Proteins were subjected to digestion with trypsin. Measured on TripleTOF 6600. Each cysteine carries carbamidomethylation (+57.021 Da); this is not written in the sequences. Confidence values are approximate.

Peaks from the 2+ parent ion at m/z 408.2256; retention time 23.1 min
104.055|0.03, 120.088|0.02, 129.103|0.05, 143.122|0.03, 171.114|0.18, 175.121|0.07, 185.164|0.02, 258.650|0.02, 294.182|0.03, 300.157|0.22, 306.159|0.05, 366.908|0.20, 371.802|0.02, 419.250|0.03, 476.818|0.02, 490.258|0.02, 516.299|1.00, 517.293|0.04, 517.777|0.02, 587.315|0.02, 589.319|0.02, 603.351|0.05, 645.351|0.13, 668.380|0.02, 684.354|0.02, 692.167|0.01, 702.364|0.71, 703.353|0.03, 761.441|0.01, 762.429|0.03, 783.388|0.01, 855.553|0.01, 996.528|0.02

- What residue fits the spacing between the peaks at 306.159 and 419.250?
  A residue mass of 113.084, that of leucine or isoleucine (L/I), matches the observed gap of 113.091.

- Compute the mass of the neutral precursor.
  It is 814.437 Da, since (m/z − 1.00728) × 2 gives that value.

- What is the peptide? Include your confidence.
  IGEPIMR
Match probability: 99%
Runners-up: none found

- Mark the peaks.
  104.055,immonium M
171.114,b2
175.121,y1
258.650,y4^2
300.157,b3
306.159,y2
419.250,y3
516.299,y4
645.351,y5
684.354,y6-H2O
702.364,y6

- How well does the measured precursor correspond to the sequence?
  The computed m/z is 408.2258; the error is therefore -0.6 ppm.